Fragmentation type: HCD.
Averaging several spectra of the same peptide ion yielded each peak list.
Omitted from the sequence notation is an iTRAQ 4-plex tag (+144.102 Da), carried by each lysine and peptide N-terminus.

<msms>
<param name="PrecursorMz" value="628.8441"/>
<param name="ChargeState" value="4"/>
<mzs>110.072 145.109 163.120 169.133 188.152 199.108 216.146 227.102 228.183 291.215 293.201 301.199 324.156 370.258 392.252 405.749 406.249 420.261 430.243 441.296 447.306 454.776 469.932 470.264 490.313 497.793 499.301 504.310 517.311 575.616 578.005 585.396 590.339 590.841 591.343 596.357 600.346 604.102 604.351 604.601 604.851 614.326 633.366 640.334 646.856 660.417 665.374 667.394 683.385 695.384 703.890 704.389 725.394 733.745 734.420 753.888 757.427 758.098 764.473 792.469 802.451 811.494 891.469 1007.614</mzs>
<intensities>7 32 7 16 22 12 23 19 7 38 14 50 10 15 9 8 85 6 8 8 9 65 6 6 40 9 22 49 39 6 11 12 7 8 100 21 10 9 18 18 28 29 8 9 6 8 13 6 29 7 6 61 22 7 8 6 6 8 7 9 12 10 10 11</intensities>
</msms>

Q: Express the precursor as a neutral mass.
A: Mass (neutral) 2511.347 Da, computed as (m/z − 1.00728) × 4.

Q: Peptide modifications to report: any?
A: Yes. To be listed: phosphorylation on S14.

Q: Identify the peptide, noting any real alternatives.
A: APKPEPVPEPKEPS[Phospho]PEK (confident, 99%)

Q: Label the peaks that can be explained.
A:
| m/z | ion |
|---|---|
| 145.11 | intact tag |
| 188.15 | a1 |
| 199.11 | internal-PE-CO |
| 216.15 | b1 |
| 227.10 | internal-PE |
| 291.22 | y1 |
| 293.20 | b3++ |
| 324.16 | internal-PEP |
| 370.26 | internal-PK |
| 406.25 | b5++ |
| 420.26 | y2 |
| 454.78 | b6++ |
| 499.30 | y3-H2O |
| 504.31 | b7++ |
| 517.31 | y3 |
| 578.01 | b12+++ |
| 585.40 | b3 |
| 591.34 | y8-H3PO4++ |
| 596.36 | internal-PKPE |
| 604.35 | p-H3PO4++++ |
| 604.60 | p-H3PO4++++ iso1 |
| 604.85 | p-H3PO4++++ iso2 |
| 640.33 | y8++ |
| 683.39 | y5-H3PO4 |
| 704.39 | y10-H3PO4++ |
| 725.39 | internal-PEPKE |
| 792.47 | internal-PKPEPV |
| 802.45 | y12-H3PO4++ |
| 811.49 | b5 |
| 1007.61 | b7 |